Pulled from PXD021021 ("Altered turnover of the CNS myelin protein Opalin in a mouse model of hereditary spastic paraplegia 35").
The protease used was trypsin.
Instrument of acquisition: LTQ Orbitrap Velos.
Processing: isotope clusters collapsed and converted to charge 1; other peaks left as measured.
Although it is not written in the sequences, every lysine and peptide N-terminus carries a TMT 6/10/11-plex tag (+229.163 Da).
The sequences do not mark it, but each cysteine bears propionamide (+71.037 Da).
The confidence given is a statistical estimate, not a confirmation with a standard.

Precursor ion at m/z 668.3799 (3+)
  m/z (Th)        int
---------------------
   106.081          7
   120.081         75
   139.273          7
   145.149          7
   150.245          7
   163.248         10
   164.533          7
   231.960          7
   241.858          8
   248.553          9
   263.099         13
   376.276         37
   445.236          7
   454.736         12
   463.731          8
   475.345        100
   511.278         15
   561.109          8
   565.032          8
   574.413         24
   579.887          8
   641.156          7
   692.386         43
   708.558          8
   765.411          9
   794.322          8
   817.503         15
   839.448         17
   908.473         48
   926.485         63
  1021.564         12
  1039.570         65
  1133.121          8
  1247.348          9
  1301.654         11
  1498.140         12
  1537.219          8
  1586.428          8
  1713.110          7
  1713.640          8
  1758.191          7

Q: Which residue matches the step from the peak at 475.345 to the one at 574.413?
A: Peak-to-peak difference 99.068; matches valine (V), residue mass 99.068.

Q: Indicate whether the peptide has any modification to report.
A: No, there is none to report.

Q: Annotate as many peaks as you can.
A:
mz,ion
120.081,imm. F
376.276,y_1
475.345,y_2
574.413,y_3
692.386,b_4
817.503,y_5
839.448,b_5
908.473,b_6-H2O
926.485,b_6
1021.564,b_7-H2O
1039.570,b_7
1301.654,b_9

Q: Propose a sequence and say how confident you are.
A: {"YIADFSLFDQVVK": "firm, 99%"}

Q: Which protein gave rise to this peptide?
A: ATP-sensitive inward rectifier potassium channel 10 (Kcnj10, Q9JM63), residues 323 to 335.

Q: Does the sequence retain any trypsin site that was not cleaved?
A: None were missed.